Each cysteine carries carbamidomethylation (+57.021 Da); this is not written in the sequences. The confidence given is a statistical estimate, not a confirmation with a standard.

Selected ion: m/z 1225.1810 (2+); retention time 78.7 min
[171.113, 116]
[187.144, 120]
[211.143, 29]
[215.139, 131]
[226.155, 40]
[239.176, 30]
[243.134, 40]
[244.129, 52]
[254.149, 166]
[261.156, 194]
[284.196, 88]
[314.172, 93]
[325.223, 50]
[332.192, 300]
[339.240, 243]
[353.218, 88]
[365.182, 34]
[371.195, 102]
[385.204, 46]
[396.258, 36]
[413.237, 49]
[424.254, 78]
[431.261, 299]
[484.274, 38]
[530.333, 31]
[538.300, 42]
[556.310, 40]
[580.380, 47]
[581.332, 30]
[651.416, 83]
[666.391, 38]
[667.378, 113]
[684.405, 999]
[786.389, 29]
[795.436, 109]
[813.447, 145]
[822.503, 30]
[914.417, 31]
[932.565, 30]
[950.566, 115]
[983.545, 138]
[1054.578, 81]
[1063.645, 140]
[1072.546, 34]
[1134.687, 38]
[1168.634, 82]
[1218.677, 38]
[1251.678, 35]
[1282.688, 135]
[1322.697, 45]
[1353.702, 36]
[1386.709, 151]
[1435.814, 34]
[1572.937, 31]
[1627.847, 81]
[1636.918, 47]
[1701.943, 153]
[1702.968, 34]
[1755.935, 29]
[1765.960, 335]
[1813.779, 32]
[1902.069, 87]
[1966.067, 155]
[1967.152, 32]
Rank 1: VAIEAPLKQIAM(+15.99)NAGLEPGVVANK - near certain
Elemental formula: C108H185N29O33S
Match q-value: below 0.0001
Order not shown by the fragments: V1-A2, G15-L16, P18-G19, N23-K24
Marked peaks:
mz,ion
684.405,y7+
1765.960,b17+
332.192,y3+
431.261,y4+
339.240,internal PLK
261.156,y2+
254.149,internal PGV
1966.067,y19+
1701.943,b17-CH4SO+
1386.709,y14+
813.447,y8+
1063.645,b10+
983.545,y10+
215.139,internal IE-CO
171.113,b2+
950.566,b9+
667.378,y7-NH3+
795.436,y8-H2O+
371.195,internal AGLE
314.172,internal AIE
353.218,internal PGVV
284.196,b3+
1902.069,y19-CH4SO+
651.416,internal PLKQIA
1168.634,y12+
1627.847,y16+
1054.578,y11+
424.254,internal PGVVA
244.129,y2-NH3+
413.237,b4+
1636.918,b16+
580.380,internal PLKQI
1322.697,y14-CH4SO+
538.300,internal PGVVAN
243.134,internal IE
484.274,b5+
1134.687,b11+
530.333,y5+
822.503,b8+
932.565,b9-H2O+
581.332,b6+
1755.935,y17+
211.143,internal PL

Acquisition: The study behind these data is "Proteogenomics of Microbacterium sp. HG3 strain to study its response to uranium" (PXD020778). The sample was obtained from Microbacterium sp. Recorded for this sample: strain: HG3. Peptides were produced with trypsin as the protease. Acquired on Q Exactive HF.